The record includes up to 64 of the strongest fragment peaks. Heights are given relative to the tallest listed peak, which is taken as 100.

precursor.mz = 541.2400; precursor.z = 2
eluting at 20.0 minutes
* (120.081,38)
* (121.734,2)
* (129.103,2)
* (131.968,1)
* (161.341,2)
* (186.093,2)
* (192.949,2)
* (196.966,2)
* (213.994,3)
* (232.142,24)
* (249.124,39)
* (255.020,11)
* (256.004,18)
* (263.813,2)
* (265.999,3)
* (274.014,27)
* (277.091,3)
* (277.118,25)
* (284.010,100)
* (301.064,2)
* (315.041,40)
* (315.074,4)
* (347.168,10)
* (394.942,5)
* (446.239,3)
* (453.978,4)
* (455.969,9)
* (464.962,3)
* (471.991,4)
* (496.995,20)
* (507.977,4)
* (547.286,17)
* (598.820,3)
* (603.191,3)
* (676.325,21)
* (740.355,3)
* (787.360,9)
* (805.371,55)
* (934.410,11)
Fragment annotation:
y2 +GR 232.142
y3 +D 347.168
y4 +V 446.239
y5 +T 547.286
y6 +E 676.325
y7 +E 805.371
y8 +E 934.410
b2 +FE 277.118
y7-H2O 787.360
a2 249.124
imm. F 120.081
Proposed peptides:
#1 FEEETVDGR (90%)
Formula: C45H68N12O19; Precursor mass error: -6.4 ppm; Share of listed intensity explained: 47%; Species: Homo sapiens; Precursor neutral mass: 1080.465 Da

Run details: Sample: Homo sapiens. Fragmentation type: HCD.